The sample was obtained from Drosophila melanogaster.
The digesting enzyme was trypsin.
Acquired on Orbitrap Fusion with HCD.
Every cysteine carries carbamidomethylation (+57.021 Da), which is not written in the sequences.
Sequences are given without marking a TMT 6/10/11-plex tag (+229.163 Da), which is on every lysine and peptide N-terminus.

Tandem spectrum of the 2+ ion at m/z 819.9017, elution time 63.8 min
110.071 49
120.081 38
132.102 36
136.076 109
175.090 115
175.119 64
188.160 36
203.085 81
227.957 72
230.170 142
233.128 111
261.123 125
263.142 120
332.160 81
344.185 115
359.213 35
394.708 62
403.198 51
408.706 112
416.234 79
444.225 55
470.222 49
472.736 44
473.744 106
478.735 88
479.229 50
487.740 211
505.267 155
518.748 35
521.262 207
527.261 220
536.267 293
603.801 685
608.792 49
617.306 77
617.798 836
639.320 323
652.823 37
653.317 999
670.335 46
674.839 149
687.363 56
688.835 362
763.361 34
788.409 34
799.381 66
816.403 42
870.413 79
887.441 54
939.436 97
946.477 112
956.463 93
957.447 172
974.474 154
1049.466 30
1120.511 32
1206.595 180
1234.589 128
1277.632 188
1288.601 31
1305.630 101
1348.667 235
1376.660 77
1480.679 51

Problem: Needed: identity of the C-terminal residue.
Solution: Leucine or isoleucine [L/I].

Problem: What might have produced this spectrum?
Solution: ADRDEASPYAAML
Confidence in the match: 99%

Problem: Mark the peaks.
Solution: 132.102 = y1; 263.142 = y2; 416.234 = b2; 687.363 = b4; 816.403 = b5; 887.441 = b6; 444.225 = b6++; 974.474 = b7; 487.740 = b7++; 536.267 = b8++; 1234.589 = b9; 617.798 = b9++; 1305.630 = b10; 653.317 = b10++; 1376.660 = b11; 688.835 = b11++; 1049.466 = y10-H2O; 670.335 = b4-NH3; 799.381 = b5-NH3; 870.413 = b6-NH3; 956.463 = b7-H2O; 957.447 = b7-NH3; 478.735 = b7-H2O++; 479.229 = b7-NH3++; 527.261 = b8-H2O++; 608.792 = b9-H2O++; 1288.601 = b10-NH3; 788.409 = a5; 946.477 = a7; 1206.595 = a9; 1277.632 = a10; 1348.667 = a11; 175.090 = internal AM-CO; 203.085 = internal AM; 233.128 = internal PY-CO; 261.123 = internal PY; 332.160 = internal PYA; 403.198 = internal PYAA; 136.076 = Y immonium; 230.170 = intact tag

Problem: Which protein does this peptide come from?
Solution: Small ribosomal subunit protein uS11A (RpS14a, C0HKA0), residues 64 to 76.